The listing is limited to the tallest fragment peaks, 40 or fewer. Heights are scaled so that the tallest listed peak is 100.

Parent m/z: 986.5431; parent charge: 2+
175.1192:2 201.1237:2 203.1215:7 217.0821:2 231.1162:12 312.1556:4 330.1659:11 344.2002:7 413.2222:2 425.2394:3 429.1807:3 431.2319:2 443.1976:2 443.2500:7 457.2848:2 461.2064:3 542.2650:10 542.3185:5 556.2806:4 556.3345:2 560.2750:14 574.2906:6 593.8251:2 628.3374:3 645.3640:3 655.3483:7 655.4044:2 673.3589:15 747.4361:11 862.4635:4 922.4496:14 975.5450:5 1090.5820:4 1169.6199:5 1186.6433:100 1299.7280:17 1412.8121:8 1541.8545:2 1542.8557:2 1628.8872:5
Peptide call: MVISELLPNLDSGLTTLR
Chance of being right: 99%
Modifications: none
Share of listed intensity explained: 84%
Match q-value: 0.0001
Source protein: inositol-phosphate phosphatase (cysQ, Q55507)
Interpreted peaks: 175.1192: y1+ | 747.4361: y7+ | 862.4635: y8+ | 975.5450: y9+ | 1186.6433: y11+ | 593.8251: y11++ | 1299.7280: y12+ | 1412.8121: y13+ | 1541.8545: y14+ | 1628.8872: y15+ | 231.1162: b2+ | 344.2002: b3+ | 431.2319: b4+ | 560.2750: b5+ | 673.3589: b6+ | 1169.6199: y11-NH3+ | 413.2222: b4-H2O+ | 542.2650: b5-H2O+ | 655.3483: b6-H2O+ | 203.1215: a2+ | 645.3640: a6+ | 201.1237: IS internal | 217.0821: SE internal | 312.1556: ISE-H2O internal | 330.1659: ISE internal | 443.2500: ISEL internal | 1542.8557: y14+ iso1

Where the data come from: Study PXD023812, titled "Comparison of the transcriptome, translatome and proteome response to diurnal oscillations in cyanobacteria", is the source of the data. The sample was sourced from Synechocystis sp. PCC 6803 substr. GT-I. Digestion: trypsin. Spectra were acquired by HCD fragmentation; the instrument was Q Exactive HF.